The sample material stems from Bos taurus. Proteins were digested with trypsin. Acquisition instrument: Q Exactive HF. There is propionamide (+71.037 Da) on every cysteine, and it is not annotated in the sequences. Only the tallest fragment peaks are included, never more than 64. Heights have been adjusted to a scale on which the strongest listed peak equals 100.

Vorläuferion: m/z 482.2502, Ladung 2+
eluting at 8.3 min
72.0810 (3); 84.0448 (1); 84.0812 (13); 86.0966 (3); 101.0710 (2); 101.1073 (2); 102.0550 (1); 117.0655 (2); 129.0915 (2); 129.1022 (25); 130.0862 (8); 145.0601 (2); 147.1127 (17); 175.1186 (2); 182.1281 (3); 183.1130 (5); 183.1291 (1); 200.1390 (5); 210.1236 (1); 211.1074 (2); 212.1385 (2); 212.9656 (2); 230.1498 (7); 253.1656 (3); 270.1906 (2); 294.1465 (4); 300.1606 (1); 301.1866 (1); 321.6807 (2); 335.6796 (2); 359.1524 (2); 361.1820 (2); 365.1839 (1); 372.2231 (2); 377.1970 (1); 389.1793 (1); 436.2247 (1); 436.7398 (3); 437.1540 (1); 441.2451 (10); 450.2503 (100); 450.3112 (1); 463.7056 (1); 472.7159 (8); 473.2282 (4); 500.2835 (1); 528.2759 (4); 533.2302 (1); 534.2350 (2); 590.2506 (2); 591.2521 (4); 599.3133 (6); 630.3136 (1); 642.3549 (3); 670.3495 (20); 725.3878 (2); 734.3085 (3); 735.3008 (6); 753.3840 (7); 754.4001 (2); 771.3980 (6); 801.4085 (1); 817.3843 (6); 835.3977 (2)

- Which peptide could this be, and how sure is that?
  LREEAAM[Oxidation]K
Conf.: firm
Alternative assignments: none close

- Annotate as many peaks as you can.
  84.0448 imm(E-H2O); 84.0812 imm(K-NH3); 86.0966 imm(L/I); 101.1073 imm(K); 102.0550 imm(E); 129.1022 y1-H2O; 130.0862 y1-NH3; 147.1127 y1; 230.1498 y2-CH4SO; 253.1656 b2-NH3; 270.1906 b2; 294.1465 y2; 300.1606 b5²⁺; 301.1866 y3-CH4SO; 335.6796 b6²⁺; 365.1839 y3; 372.2231 y4-CH4SO; 436.2247 y4; 450.2503 precursor-CH4SO²⁺; 500.2835 a4; 528.2759 b4; 599.3133 b5; 642.3549 a6; 670.3495 b6; 753.3840 b7-CH4SO; 817.3843 b7
Likely also present: QVGSGGDGER, 2+, precursor 481.22. Ions: 175.1186 y1; 361.1820 y3; 533.2302 y5; 590.2506 y6; 734.3085 y8